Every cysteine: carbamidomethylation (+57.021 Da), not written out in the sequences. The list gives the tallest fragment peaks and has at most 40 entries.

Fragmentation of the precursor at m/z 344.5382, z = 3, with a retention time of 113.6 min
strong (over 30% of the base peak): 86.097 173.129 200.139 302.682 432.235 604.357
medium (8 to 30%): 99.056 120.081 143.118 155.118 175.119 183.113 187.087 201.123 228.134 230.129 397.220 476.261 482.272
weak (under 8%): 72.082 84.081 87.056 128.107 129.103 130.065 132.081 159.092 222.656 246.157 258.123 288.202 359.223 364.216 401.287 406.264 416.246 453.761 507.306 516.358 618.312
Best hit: SINLPGFRK, 99%
Chemical formula: C47H78N14O12
Calculated monoisotopic mass: 1030.5924 Da
Explained intensity: 62%
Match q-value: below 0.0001
Precursor neutral mass: 1030.593 Da
Residues the ladder does not order: S1-I2, G6-K9
Peaks accounted for: a2 (173.13); Imm-L/I (86.10); y5 (604.36); internal-IN-28 (200.14); y5^2+ (302.68); internal-IN (228.13); b2 (201.12); Imm-F (120.08); b2-18 (183.11); y4 (507.31); Imm-N (87.06); y7^2+ (416.25); y1-18 (129.10); y6^2+ (359.22); Imm-K-17 (84.08)

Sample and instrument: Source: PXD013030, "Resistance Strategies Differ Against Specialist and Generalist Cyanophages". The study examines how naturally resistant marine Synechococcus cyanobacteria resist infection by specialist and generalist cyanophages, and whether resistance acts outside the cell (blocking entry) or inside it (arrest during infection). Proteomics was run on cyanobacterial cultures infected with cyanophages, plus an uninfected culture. Conditions of this sample: organism: Synechococcus; treatment: cyanophage infection. Protein cleavage by trypsin. Spectra were recorded on Q Exactive using HCD fragmentation.